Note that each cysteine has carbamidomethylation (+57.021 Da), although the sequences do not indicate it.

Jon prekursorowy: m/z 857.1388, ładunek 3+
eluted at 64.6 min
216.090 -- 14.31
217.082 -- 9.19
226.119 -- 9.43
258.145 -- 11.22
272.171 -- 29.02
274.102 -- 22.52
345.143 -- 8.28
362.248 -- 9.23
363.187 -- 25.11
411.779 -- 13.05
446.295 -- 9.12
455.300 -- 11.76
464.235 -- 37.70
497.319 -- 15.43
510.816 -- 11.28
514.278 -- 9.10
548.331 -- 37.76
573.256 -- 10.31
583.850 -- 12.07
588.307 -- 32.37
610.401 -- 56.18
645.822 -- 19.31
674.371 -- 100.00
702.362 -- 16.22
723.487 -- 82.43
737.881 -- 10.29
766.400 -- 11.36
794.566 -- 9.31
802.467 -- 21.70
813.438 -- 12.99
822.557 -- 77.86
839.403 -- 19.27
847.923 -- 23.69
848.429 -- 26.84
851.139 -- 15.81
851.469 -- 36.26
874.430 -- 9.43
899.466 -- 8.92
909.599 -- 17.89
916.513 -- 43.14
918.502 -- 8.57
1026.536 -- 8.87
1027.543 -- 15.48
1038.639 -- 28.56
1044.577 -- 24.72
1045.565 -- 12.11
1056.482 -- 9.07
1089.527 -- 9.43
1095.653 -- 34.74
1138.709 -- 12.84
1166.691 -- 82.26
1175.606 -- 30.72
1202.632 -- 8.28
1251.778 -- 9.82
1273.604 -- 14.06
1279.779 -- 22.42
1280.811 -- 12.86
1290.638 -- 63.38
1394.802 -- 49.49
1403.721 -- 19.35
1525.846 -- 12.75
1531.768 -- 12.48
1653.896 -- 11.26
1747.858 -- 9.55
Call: RLNIIIVSEGAIDMQNKPITSEK
Posterior probability: 99%
Mods: none | Formula: C111H193N31O36S | Mass error: +0.0 ppm | Backbone bonds with an ion: 16 of 22 | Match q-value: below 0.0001 | Protein match: ATP-dependent 6-phosphofructokinase, platelet type (Pfkp, Q9WUA3) | Protein positions: 264-286 | Taxon: Mus musculus
Assigned peaks: 363.187 y3, 464.235 y4, 674.371 y6, 802.467 y7, 916.513 y8, 1044.577 y9, 1175.606 y10, 588.307 y10 2+, 1290.638 y11, 645.822 y11 2+, 1403.721 y12, 702.362 y12 2+, 737.881 y13 2+, 1531.768 y14, 766.400 y14 2+, 1747.858 y16, 874.430 y16 2+, 497.319 b4, 610.401 b5, 723.487 b6, 362.248 b6 2+, 822.557 b7, 411.779 b7 2+, 909.599 b8, 455.300 b8 2+, 1038.639 b9, 1095.653 b10, 548.331 b10 2+, 1166.691 b11, 583.850 b11 2+, 1279.779 b12, 1394.802 b13, 1525.846 b14, 1653.896 b15, 258.145 y2-H2O, 1027.543 y9-NH3, 514.278 y9-NH3 2+, 1273.604 y11-NH3, 446.295 b8-H2O 2+, 510.816 b9-H2O 2+, 794.566 a7, 1251.778 a12, 851.139 p-H2O 3+, 851.469 p-NH3 3+, 217.082 SE internal, 274.102 SEG internal, 345.143 SEGA internal

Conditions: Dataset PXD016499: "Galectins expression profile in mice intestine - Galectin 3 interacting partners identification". Organism of origin: Mus musculus. The study asks whether glycolipid- and galectin-driven (GL-Lect) endocytosis operates in mouse intestinal enterocytes. Galectins in jejunum enterocyte lysates were enriched with lactose beads and identified by MS. His-tagged galectin-3 bound to jejunum (versus PBS alone) was pulled down with Ni-NTA to identify its binding partners. The protease used was trypsin. The fragments were produced by HCD.